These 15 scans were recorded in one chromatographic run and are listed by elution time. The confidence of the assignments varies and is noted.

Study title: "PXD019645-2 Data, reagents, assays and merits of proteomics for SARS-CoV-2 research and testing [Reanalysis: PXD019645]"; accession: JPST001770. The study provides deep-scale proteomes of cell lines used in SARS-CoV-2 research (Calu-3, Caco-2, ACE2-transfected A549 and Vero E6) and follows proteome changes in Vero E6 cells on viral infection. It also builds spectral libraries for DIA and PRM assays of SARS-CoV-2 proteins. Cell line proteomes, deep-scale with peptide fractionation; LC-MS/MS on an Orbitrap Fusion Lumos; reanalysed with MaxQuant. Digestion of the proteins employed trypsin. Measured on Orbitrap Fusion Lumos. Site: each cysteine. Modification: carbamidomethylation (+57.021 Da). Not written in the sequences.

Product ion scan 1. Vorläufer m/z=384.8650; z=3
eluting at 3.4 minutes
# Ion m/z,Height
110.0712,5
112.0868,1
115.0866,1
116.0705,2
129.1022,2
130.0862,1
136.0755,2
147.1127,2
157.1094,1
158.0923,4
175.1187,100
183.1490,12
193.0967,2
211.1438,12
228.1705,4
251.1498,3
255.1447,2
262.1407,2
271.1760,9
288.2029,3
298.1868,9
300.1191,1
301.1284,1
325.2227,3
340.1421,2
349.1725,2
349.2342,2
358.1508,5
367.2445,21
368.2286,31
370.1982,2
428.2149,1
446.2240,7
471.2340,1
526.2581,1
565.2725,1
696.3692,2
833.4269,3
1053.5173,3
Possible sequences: {"VGYHLHPSDK": 0.90}
Modified residues: none
Formula: C52H77N15O15
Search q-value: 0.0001
Labelled peaks: 110.0712 = H immonium; 129.1022 = a2+; 130.0862 = y1-NH3+; 136.0755 = Y immonium; 147.1127 = y1+; 262.1407 = y2+; 349.1725 = y3+; 428.2149 = y4-H2O+; 446.2240 = y4+; 565.2725 = y5-H2O+; 696.3692 = y6+; 833.4269 = y7+; 1053.5173 = y9+

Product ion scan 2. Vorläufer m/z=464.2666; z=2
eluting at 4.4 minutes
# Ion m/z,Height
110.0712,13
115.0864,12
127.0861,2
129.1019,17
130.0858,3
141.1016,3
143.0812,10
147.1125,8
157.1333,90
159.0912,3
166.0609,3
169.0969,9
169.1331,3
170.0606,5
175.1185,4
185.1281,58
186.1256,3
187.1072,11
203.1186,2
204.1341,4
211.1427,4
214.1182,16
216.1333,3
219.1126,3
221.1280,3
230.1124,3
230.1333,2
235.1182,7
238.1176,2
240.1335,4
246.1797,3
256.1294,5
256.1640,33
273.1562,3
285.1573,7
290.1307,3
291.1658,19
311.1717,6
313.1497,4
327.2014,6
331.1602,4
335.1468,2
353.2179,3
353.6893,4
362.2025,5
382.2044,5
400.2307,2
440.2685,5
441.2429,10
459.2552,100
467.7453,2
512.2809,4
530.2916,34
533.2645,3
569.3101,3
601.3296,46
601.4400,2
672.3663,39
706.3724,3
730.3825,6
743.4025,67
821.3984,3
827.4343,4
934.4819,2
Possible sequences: {"ALAAAAPASGK": 0.99}
Modified residues: none
Formula: C40H70N12O13
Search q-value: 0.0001
Labelled peaks: 115.0864 = int(AA-CO); 129.1019 = y1-H2O+; 130.0858 = y1-NH3+; 141.1016 = int(AP-CO); 143.0812 = int(AA); 147.1125 = y1+; 157.1333 = a2+; 169.0969 = int(AP); 185.1281 = b2+; 187.1072 = y2-NH3+; 204.1341 = y2+; 214.1182 = int(AAA); 221.1280 = y5-H2O++; 230.1333 = y5++; 238.1176 = int(PAS-H2O); 240.1335 = int(AAP); 256.1294 = int(PAS); 256.1640 = b3+; 273.1562 = y3-H2O+; 285.1573 = int(AAAA); 291.1658 = y3+; 311.1717 = int(AAAP); 313.1497 = int(PASG); 327.2014 = b4+; 362.2025 = y4+; 441.2429 = y5-H2O+; 459.2552 = y5+; 512.2809 = y6-H2O+; 530.2916 = y6+; 601.3296 = y7+; 672.3663 = y8+; 743.4025 = y9+

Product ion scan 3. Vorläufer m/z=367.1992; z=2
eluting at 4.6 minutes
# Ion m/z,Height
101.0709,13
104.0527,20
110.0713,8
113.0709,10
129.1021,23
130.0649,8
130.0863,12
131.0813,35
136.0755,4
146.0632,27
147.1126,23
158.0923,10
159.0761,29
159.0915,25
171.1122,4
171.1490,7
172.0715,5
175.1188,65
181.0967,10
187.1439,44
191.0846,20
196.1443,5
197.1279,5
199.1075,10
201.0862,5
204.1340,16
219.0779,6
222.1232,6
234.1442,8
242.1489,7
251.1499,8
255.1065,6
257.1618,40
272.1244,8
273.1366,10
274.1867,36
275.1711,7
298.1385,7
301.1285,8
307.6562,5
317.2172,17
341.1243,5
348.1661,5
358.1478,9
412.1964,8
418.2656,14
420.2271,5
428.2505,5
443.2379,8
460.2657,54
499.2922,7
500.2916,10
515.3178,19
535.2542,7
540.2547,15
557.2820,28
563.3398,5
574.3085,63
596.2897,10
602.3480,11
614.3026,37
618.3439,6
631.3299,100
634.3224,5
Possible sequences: {"MSPTIGK": 0.90}
Modified residues: none
Formula: C31H56N8O10S
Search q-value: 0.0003
Labelled peaks: 104.0527 = M immonium; 129.1021 = y1-H2O+; 130.0863 = y1-NH3+; 147.1126 = y1+; 191.0846 = a2+; 204.1340 = y2+; 219.0779 = b2+; 317.2172 = y3+; 418.2656 = y4+; 515.3178 = y5+; 602.3480 = y6+

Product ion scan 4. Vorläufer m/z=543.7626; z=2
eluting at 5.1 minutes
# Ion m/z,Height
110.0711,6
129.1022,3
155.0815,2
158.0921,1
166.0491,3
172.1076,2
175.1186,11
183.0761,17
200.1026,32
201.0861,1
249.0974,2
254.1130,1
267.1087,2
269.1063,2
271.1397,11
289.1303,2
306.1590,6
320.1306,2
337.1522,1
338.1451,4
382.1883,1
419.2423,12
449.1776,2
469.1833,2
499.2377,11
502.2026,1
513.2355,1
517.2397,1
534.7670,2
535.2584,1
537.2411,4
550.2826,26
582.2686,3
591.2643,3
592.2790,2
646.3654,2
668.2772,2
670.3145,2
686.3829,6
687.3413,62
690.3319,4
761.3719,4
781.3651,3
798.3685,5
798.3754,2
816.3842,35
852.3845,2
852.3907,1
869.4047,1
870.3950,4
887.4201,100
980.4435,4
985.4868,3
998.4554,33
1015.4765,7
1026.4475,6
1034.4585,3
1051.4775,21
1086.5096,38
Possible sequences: {"AQAEHMLMR": 0.99}
Modified residues: none
Formula: C44H75N15O13S2
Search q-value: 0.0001
Labelled peaks: 110.0711 = H immonium; 158.0921 = y1-NH3+; 172.1076 = a2+; 175.1186 = y1+; 183.0761 = b2-NH3+; 200.1026 = b2+; 201.0861 = int(AE); 249.0974 = int(EH-H2O); 254.1130 = b3-NH3+; 267.1087 = int(EH); 269.1063 = int(HM); 271.1397 = b3+; 289.1303 = y2-NH3+; 306.1590 = y2+; 338.1451 = int(AEH); 382.1883 = int(HML); 419.2423 = y3+; 469.1833 = int(AEHM); 499.2377 = y8-H2O++; 537.2411 = b5+; 550.2826 = y4+; 668.2772 = b6+; 670.3145 = y5-NH3+; 687.3413 = y5+; 781.3651 = b7+; 798.3754 = y6-H2O+; 816.3842 = y6+; 869.4047 = y7-H2O+; 870.3950 = y7-NH3+; 887.4201 = y7+; 998.4554 = y8-NH3+; 1015.4765 = y8+; 1086.5096 = p+

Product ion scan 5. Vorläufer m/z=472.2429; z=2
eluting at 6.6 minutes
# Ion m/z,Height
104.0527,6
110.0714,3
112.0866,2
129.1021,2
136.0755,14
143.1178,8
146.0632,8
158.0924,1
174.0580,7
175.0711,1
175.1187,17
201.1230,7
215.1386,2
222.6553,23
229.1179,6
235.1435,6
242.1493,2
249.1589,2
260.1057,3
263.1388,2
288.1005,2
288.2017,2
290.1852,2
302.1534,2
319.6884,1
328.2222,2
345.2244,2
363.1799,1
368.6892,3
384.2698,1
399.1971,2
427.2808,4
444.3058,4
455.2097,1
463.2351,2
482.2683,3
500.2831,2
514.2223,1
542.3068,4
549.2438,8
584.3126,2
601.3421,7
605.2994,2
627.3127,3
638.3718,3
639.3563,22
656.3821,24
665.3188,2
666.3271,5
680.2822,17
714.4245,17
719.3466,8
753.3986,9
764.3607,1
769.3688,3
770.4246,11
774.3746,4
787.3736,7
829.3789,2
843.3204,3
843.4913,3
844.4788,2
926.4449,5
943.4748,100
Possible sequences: {"[Acetyl]-MNPDLRR": 0.95}
Modified residues: acetylation on the N-terminus
Formula: C38H66N14O12S
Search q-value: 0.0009
Labelled peaks: 104.0527 = M immonium; 112.0866 = R-NH3 immonium; 146.0632 = a1+; 158.0924 = y1-NH3+; 174.0580 = b1+; 175.1187 = y1+; 260.1057 = a2+; 288.1005 = b2+; 319.6884 = y5-H2O++; 427.2808 = y3-NH3+; 444.3058 = y3+; 463.2351 = p-H2O++; 482.2683 = int(PDLR); 542.3068 = y4-NH3+; 638.3718 = y5-H2O+; 639.3563 = y5-NH3+; 656.3821 = y5+; 753.3986 = y6-NH3+; 769.3688 = b6+; 770.4246 = y6+; 943.4748 = p+

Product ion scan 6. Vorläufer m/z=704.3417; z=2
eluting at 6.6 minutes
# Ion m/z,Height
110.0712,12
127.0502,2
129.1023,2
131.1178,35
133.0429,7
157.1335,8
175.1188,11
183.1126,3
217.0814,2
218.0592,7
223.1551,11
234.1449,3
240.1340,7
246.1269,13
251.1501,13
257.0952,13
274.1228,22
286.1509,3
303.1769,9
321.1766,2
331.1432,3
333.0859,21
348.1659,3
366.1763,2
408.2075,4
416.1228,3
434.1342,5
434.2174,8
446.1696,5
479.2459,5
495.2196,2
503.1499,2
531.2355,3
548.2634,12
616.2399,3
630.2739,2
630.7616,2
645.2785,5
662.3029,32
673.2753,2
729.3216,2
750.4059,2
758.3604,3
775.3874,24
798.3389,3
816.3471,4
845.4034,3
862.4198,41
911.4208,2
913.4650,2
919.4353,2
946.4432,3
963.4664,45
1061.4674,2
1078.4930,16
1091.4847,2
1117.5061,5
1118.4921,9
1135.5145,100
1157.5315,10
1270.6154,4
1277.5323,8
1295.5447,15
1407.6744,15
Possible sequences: {"HLDEYASIASSSK": 0.90}
Modified residues: none
Formula: C60H94N16O23
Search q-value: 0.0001
Labelled peaks: 110.0712 = H immonium; 129.1023 = y1-H2O+; 223.1551 = a2+; 234.1449 = y2+; 251.1501 = b2+; 321.1766 = y3+; 348.1659 = b3-H2O+; 366.1763 = b3+; 408.2075 = y4+; 479.2459 = y5+; 495.2196 = b4+; 729.3216 = b6+; 750.4059 = y8+; 798.3389 = b7-H2O+; 816.3471 = b7+; 911.4208 = b8-H2O+; 913.4650 = y9+; 1157.5315 = y11+; 1270.6154 = y12+; 1407.6744 = p+

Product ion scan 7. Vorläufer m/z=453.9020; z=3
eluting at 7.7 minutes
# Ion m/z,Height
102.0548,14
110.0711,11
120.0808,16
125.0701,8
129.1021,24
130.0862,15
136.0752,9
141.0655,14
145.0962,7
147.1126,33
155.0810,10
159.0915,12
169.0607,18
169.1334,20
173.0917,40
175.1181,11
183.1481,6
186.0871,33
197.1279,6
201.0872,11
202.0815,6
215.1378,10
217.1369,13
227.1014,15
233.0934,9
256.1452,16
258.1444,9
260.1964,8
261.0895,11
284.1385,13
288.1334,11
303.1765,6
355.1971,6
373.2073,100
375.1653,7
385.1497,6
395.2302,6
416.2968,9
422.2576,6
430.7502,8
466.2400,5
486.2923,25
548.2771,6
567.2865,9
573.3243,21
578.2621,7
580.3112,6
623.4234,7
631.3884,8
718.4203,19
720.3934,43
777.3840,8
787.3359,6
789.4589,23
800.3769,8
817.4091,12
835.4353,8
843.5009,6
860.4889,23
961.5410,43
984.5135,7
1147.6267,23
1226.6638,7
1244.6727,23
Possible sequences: {"AESNDGYHIILK": 0.90}
Modified residues: none
Formula: C60H94N16O20
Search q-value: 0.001
Labelled peaks: 102.0548 = E immonium; 110.0711 = H immonium; 129.1021 = y1-H2O+; 130.0862 = y1-NH3+; 136.0752 = Y immonium; 147.1126 = y1+; 173.0917 = a2+; 201.0872 = b2+; 260.1964 = y2+; 422.2576 = y7++; 580.3112 = y10++; 623.4234 = y5+; 843.5009 = y7+

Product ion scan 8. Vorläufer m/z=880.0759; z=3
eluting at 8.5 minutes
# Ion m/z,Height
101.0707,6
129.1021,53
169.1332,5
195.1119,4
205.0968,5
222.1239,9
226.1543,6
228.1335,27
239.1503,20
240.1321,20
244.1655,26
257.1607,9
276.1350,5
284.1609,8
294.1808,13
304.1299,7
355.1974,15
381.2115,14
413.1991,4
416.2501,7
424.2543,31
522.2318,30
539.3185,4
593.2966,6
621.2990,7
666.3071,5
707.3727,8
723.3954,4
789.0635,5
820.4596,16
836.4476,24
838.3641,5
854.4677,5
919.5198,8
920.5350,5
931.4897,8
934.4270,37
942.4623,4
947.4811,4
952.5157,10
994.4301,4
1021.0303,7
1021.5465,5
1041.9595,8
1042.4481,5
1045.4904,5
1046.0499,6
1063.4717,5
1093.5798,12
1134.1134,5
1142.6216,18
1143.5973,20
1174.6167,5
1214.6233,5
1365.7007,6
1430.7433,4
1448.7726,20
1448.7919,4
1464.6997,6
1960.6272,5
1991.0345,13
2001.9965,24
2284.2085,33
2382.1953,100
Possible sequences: {"LNIQSPLTSQENSHNHGDGAEDFK": 0.60}
Labelled peaks: 101.0707 = Q immonium; 129.1021 = y1-H2O+; 228.1335 = b2+; 294.1808 = y2+; 666.3071 = y6+; 838.3641 = y8+; 1041.9595 = y19++

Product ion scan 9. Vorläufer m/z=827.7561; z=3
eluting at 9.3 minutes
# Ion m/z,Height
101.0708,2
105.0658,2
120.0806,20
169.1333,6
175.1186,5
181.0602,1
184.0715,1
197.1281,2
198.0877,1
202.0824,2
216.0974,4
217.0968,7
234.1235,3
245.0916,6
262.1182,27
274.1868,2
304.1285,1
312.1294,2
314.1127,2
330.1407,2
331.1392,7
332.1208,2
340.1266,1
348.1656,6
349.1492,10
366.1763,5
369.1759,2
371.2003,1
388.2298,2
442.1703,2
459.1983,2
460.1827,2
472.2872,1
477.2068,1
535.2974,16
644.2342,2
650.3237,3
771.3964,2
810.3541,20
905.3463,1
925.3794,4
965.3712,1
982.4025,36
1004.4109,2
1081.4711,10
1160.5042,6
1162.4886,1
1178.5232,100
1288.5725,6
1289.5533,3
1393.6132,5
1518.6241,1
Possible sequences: {"KGTDVLPSQIDQQNSVSPDTPVR": 0.60}
Labelled peaks: 101.0708 = Q immonium; 175.1186 = y1+; 274.1868 = y2+; 472.2872 = y4+; 771.3964 = y7+

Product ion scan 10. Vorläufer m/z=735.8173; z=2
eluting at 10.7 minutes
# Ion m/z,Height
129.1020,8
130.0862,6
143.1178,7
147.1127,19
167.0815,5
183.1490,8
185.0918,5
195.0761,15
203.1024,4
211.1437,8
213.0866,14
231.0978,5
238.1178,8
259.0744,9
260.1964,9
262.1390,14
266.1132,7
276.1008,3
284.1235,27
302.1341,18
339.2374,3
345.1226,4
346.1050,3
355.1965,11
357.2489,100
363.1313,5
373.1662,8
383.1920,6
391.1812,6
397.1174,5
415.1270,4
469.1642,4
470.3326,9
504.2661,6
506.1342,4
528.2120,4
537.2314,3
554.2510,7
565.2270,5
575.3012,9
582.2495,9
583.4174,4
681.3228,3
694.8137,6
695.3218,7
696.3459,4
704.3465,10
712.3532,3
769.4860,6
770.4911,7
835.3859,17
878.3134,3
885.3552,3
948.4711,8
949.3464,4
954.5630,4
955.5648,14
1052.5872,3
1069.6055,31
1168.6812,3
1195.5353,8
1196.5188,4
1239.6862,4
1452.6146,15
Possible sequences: {"QM[Oxidation]SCLMEALEDK": 0.99}
Modified residues: oxidation on M2
Formula: C58H99N15O23S3
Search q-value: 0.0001
Labelled peaks: 129.1020 = y1-H2O+; 130.0862 = y1-NH3+; 147.1127 = y1+; 259.0744 = b2-NH3+; 262.1390 = y2+; 276.1008 = b2+; 345.1226 = b3-H2O+; 346.1050 = b3-NH3+; 363.1313 = b3+; 391.1812 = y3+; 504.2661 = y4+; 506.1342 = b4-NH3+; 575.3012 = y5+; 704.3465 = y6+; 835.3859 = y7+; 878.3134 = b7-H2O+; 948.4711 = y8+; 1195.5353 = y10+
Probable co-eluting peptide: ETAVNGQGELIPLK [z=2] - 231.0978 = b2+; 260.1964 = y2+; 302.1341 = b3+; 357.2489 = y3+; 470.3326 = y4+; 583.4174 = y5+; 769.4860 = y7+; 954.5630 = y9+

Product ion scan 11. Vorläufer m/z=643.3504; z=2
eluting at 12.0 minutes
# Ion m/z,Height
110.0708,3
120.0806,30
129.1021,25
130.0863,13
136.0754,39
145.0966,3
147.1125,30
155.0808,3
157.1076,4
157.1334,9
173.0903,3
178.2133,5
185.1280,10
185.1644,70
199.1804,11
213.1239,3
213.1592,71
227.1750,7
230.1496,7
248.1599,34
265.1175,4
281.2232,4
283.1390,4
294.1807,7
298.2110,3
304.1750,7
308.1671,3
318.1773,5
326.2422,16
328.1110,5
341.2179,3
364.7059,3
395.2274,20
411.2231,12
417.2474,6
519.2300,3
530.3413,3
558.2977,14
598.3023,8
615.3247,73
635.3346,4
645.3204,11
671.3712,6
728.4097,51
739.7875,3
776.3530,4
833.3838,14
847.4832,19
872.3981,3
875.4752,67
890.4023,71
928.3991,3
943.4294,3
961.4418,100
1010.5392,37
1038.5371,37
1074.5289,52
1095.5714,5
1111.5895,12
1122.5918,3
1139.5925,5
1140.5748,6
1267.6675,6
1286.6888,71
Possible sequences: {"RFPVDIFYTK": 0.99}
Modified residues: none
Formula: C63H92N14O15
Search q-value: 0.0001
Labelled peaks: 120.0806 = F immonium; 129.1021 = y1-H2O+; 130.0863 = y1-NH3+; 136.0754 = Y immonium; 147.1125 = y1+; 230.1496 = y2-H2O+; 248.1599 = y2+; 304.1750 = b2+; 308.1671 = b5++; 364.7059 = b6++; 411.2231 = y3+; 558.2977 = y4+; 598.3023 = b5-NH3+; 615.3247 = b5+; 671.3712 = y5+; 728.4097 = b6+; 847.4832 = a7+; 875.4752 = b7+; 1010.5392 = a8+; 1038.5371 = b8+; 1111.5895 = y9-H2O+; 1139.5925 = b9+

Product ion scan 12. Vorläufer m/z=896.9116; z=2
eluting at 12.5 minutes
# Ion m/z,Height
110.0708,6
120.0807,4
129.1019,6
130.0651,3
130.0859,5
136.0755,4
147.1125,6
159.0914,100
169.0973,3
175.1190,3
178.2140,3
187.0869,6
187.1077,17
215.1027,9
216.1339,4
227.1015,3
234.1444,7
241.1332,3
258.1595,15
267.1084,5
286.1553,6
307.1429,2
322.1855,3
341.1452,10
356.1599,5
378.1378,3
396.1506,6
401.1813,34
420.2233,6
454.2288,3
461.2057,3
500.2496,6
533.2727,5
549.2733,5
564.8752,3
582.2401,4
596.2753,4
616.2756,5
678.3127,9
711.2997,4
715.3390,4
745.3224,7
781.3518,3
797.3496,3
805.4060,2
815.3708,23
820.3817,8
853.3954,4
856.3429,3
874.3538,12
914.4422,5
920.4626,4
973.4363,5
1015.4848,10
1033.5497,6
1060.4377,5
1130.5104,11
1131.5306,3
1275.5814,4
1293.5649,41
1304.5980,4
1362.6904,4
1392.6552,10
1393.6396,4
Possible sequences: {"DVWVYDTVHEEWSK": 0.99}
Modified residues: none
Formula: C83H113N19O26
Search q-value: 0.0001
Labelled peaks: 110.0708 = H immonium; 129.1019 = y1-H2O+; 130.0859 = y1-NH3+; 136.0755 = Y immonium; 147.1125 = y1+; 159.0914 = W immonium; 187.1077 = a2+; 215.1027 = b2+; 216.1339 = y2-H2O+; 234.1444 = y2+; 258.1595 = int(VW-CO); 267.1084 = int(HE); 286.1553 = int(VW); 378.1378 = int(HEE-H2O); 396.1506 = int(HEE); 401.1813 = b3+; 420.2233 = y3+; 500.2496 = b4+; 549.2733 = y4+; 678.3127 = y5+; 781.3518 = y12-NH3++; 797.3496 = y6-H2O+; 815.3708 = y6+; 914.4422 = y7+; 1015.4848 = y8+; 1130.5104 = y9+; 1293.5649 = y10+; 1392.6552 = y11+

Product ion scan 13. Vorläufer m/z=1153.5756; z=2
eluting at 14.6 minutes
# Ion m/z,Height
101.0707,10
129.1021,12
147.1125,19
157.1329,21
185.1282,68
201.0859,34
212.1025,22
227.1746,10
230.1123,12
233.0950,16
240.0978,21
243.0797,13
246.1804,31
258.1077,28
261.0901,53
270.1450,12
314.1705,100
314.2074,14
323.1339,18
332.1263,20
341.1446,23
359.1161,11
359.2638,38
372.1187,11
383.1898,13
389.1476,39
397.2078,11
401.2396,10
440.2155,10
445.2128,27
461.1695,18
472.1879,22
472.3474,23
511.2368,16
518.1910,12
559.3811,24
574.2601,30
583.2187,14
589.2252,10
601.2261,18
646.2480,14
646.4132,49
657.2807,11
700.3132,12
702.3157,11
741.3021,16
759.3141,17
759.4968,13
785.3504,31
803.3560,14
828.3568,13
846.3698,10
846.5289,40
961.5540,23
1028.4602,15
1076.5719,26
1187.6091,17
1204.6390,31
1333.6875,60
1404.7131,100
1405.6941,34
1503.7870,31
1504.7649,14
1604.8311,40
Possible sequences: {"LAEMEQTVAEQDDSLSSLLVK": 0.98}
Modified residues: none
Formula: C97H164N24O38S
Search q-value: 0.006
Labelled peaks: 101.0707 = Q immonium; 129.1021 = y1-H2O+; 147.1125 = y1+; 157.1329 = a2+; 185.1282 = b2+; 201.0859 = int(AE); 212.1025 = int(QT-H2O); 227.1746 = int(LL); 230.1123 = int(QT); 233.0950 = int(EM-CO); 240.0978 = int(EQ-H2O); 243.0797 = int(EM-H2O); 246.1804 = y2+; 258.1077 = int(EQ); 261.0901 = int(EM); 314.1705 = b3+; 314.2074 = int(SLL); 332.1263 = int(AEM); 359.1161 = int(QDD); 359.2638 = y3+; 389.1476 = int(MEQ); 401.2396 = int(LSSL); 445.2128 = b4+; 461.1695 = int(AEME); 472.3474 = y4+; 518.1910 = int(EMEQ); 559.3811 = y5+; 574.2601 = b5+; 646.4132 = y6+; 702.3157 = b6+; 759.4968 = y7+; 785.3504 = b7-H2O+; 803.3560 = b7+; 846.5289 = y8+; 961.5540 = y9+; 1076.5719 = y10+; 1187.6091 = y11-NH3+; 1204.6390 = y11+; 1333.6875 = y12+; 1404.7131 = y13+; 1503.7870 = y14+; 1604.8311 = y15+

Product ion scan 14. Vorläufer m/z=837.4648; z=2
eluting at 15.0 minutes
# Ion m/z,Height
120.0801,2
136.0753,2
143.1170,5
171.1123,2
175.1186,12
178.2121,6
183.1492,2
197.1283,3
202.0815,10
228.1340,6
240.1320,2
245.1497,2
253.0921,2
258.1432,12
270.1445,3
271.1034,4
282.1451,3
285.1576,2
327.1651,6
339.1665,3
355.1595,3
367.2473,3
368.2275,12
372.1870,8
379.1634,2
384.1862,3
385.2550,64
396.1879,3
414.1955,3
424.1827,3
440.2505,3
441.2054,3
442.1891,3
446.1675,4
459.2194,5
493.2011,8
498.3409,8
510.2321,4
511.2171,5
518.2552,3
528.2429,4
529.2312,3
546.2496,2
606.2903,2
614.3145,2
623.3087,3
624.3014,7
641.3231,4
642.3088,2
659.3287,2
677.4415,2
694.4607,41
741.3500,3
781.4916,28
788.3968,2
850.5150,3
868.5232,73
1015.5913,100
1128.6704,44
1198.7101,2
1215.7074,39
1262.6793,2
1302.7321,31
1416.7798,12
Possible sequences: {"SGLNSSLFSSPVIPIR": 0.99}
Modified residues: none
Formula: C75H124N20O23
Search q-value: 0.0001
Labelled peaks: 120.0801 = F immonium; 143.1170 = int(GL-CO); 171.1123 = int(GL); 175.1186 = y1+; 197.1283 = int(PV); 202.0815 = int(NS); 228.1340 = int(LN); 240.1320 = b3-H2O+; 258.1432 = b3+; 285.1576 = int(GLN); 355.1595 = b4-NH3+; 367.2473 = y3-H2O+; 368.2275 = y3-NH3+; 372.1870 = b4+; 385.2550 = y3+; 441.2054 = b5-H2O+; 442.1891 = b5-NH3+; 459.2194 = b5+; 498.3409 = y4+; 518.2552 = a6+; 528.2429 = b6-H2O+; 546.2496 = b6+; 641.3231 = b7-H2O+; 642.3088 = b7-NH3+; 659.3287 = b7+; 694.4607 = y6+; 781.4916 = y7+; 788.3968 = b8-H2O+; 850.5150 = y8-H2O+; 868.5232 = y8+; 1015.5913 = y9+; 1128.6704 = y10+; 1215.7074 = y11+; 1302.7321 = y12+; 1416.7798 = y13+

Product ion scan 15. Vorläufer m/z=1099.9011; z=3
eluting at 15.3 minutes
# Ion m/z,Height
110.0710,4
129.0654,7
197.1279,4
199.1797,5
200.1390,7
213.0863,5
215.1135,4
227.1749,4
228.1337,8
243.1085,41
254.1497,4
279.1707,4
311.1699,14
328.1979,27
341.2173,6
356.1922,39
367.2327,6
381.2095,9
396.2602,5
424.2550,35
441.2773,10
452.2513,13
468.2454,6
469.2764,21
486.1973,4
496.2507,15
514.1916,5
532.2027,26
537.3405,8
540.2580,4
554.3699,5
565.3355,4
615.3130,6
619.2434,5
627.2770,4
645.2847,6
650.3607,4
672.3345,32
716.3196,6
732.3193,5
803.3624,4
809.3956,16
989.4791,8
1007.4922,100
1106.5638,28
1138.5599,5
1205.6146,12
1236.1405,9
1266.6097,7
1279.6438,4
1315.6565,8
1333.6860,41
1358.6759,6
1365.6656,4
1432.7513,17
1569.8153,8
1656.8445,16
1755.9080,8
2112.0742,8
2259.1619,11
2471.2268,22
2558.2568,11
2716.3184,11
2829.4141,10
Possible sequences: {"GANLLLSASPDFGDIAVSHVGAVVPTHGFSSFK": 0.99}
Modified residues: none
Formula: C150H229N39O45
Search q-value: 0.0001
Labelled peaks: 110.0710 = H immonium; 129.0654 = b2+; 197.1279 = int(VP); 199.1797 = int(LL-CO); 200.1390 = int(NL-CO); 213.0863 = int(PD); 215.1135 = a3+; 227.1749 = int(LL); 228.1337 = int(NL); 243.1085 = b3+; 328.1979 = a4+; 341.2173 = int(NLL); 356.1922 = b4+; 367.2327 = int(AVVP); 381.2095 = y3+; 452.2513 = b5-NH3+; 468.2454 = y4+; 469.2764 = b5+; 532.2027 = int(PDFGD); 540.2580 = int(PTHGF); 565.3355 = b6-NH3+; 615.3130 = y5+; 645.2847 = int(PDFGDI); 672.3345 = y6+; 809.3956 = y7+; 989.4791 = y9-H2O+; 1007.4922 = y9+; 1106.5638 = y10+; 1205.6146 = y11+; 1279.6438 = y25++; 1333.6860 = y13+; 1432.7513 = y14+; 1569.8153 = y15+; 1656.8445 = y16+; 1755.9080 = y17+; 2112.0742 = y21+; 2259.1619 = y22+; 2471.2268 = y24+; 2558.2568 = y25+; 2716.3184 = y27+; 2829.4141 = y28+